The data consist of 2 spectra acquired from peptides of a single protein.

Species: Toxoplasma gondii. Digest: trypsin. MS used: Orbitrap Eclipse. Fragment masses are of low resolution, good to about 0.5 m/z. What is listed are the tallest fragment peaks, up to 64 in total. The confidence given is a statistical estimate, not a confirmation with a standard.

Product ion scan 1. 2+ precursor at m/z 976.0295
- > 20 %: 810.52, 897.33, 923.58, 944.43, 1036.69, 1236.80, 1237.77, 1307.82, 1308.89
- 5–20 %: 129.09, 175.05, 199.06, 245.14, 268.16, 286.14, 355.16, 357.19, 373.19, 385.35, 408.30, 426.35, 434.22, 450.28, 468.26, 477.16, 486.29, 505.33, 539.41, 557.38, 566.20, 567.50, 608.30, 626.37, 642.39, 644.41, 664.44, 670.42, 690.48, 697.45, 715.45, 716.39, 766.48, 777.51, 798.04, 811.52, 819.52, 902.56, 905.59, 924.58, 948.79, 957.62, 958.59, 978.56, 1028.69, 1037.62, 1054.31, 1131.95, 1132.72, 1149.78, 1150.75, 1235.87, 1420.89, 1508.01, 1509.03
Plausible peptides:
1) SAPTSSLASLLLPAHASEAK, 99%
Annotation: 357.19 = b4; 426.35 = b5-H2O; 434.22 = y4; 505.33 = y5; 626.37 = b7-H2O; 642.39 = y6; 644.41 = b7; 697.45 = b8-H2O; 715.45 = b8; 798.04 = y16²⁺; 810.52 = y8; 811.52 = y8+i; 897.33 = y18²⁺; 905.59 = y9-H2O; 923.58 = y9; 924.58 = y9+i; 1028.69 = b11; 1036.69 = y10; 1037.62 = y10+i; 1132.72 = y11-NH3; 1149.78 = y11; 1150.75 = y11+i; 1236.80 = y12; 1237.77 = y12+i; 1307.82 = y13; 1308.89 = y13+i; 1420.89 = y14; 1508.01 = y15; 1509.03 = y15+i

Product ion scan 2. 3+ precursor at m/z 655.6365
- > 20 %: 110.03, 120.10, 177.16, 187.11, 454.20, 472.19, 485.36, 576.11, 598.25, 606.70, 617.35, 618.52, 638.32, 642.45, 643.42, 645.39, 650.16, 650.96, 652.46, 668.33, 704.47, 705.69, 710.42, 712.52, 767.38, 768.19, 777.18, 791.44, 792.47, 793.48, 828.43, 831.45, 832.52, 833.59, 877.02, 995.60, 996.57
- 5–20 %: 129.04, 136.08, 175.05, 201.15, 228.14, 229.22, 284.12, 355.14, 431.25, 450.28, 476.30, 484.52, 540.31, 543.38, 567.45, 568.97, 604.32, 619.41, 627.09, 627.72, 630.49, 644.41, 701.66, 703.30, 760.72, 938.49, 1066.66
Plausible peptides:
1) ENEVVEGAAAGFSSGEQQR, 99%
Annotation: 120.10 = immonium F; 175.05 = y1; 355.14 = b3-H2O; 431.25 = y3; 450.28 = b9²⁺; 472.19 = b4; 543.38 = a5 or y4-NH3; 617.35 = y5; 703.30 = b15²⁺; 704.47 = y6; 768.19 = b16²⁺; 791.44 = y7; 792.47 = y7+i; 828.43 = b8; 938.49 = y8; 995.60 = y9; 996.57 = y9+i; 1066.66 = y10

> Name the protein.
ABC transporter transmembrane region domain-containing protein (TGME49_209190, A0A125YYJ9).

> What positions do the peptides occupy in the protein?
SAPTSSLASLLLPAHASEAK (486-505), ENEVVEGAAAGFSSGEQQR (650-668).

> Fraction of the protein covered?
covered=39; length=798 residues; coverage=5%